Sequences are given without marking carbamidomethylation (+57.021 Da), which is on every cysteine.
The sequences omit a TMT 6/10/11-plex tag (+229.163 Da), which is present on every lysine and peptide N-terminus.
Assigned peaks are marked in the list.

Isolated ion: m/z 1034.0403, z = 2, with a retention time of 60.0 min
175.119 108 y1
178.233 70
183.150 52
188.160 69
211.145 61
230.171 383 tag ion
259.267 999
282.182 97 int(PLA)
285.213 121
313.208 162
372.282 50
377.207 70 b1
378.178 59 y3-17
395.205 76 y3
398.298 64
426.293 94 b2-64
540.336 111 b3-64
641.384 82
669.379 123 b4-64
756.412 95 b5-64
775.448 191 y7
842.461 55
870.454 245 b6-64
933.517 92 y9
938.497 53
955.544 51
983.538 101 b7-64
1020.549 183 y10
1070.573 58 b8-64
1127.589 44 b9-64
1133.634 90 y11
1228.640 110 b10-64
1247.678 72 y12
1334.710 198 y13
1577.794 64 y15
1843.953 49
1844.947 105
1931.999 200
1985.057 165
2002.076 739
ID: M(+15.99)LNESNISGTPLAVGYR
Confidence in the match: near certain, 99%
Elemental formula: C86[13C]4H148N23[15N]O29S; Theoretical neutral mass: 2066.0669 Da; Share of listed intensity explained: 46%; Species: Bacillus subtilis; Residues the ladder does not order: N3-E4, G9-T10, P11-V14, G15-Y16

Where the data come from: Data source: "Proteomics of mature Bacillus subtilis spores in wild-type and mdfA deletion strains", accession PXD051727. Derived from Bacillus subtilis PY79. Sample conditions: strain: PY79; material: mature spores; extract: high pH reversed-phase peptide fraction; fraction: 5. Proteolysis: trypsin. The mass spectrometer used for acquisition was Orbitrap Fusion.